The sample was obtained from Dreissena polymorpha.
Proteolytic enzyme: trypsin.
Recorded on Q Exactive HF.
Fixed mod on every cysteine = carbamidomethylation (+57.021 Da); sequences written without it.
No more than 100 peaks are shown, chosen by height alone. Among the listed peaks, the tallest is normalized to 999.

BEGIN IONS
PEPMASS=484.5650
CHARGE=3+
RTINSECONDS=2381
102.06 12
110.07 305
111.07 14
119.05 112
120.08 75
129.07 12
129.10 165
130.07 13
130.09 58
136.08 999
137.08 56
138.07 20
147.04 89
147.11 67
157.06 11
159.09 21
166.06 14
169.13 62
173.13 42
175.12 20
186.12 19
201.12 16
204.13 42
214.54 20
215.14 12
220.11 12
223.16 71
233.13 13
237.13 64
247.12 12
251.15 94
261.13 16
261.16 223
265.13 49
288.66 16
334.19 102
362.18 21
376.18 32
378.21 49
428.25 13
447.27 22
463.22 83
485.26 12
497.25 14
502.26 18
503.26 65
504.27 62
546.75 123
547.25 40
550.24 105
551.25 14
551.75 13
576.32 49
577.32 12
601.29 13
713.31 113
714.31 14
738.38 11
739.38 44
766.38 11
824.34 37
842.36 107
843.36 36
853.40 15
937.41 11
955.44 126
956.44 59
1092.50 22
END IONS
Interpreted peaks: y1 (147.11) | y2 (204.13) | y3 (261.16) | y4 (376.18) | y5 (463.22) | y6 (550.24) | y7 (713.31) | y8 (842.36) | y9 (955.44) | y10 (1092.50) | y10^2 (546.75) | b2 (261.13) | b4 (497.25) | b6 (739.38) | y1-H2O (129.10) | y1-NH3 (130.09) | y2-H2O (186.12) | y8-H2O (824.34) | a2 (233.13) | int HL-CO (223.16) | int VH (237.13) | int HL (251.15) | int PVH (334.19) | int PVHL (447.27) | int PVHLE (576.32) | Imm-E (102.06) | Imm-H (110.07) | Imm-Y (136.08) | Imm-H iso1 (111.07) | Imm-Y iso1 (137.08) | y10^2 iso1 (547.25) | y6 iso1 (551.25) | int PVHLE iso1 (577.32) | y7 iso1 (714.31) | y8 iso1 (843.36) | y9 iso1 (956.44)
Top candidate: YPVHLEYSSDGGK [0.99]
PTMs: none | Elemental formula: C65H94N16O22 | Backbone bonds with an ion: 11 of 12 | Organism: Dreissena polymorpha | Precursor neutral mass: 1450.673 Da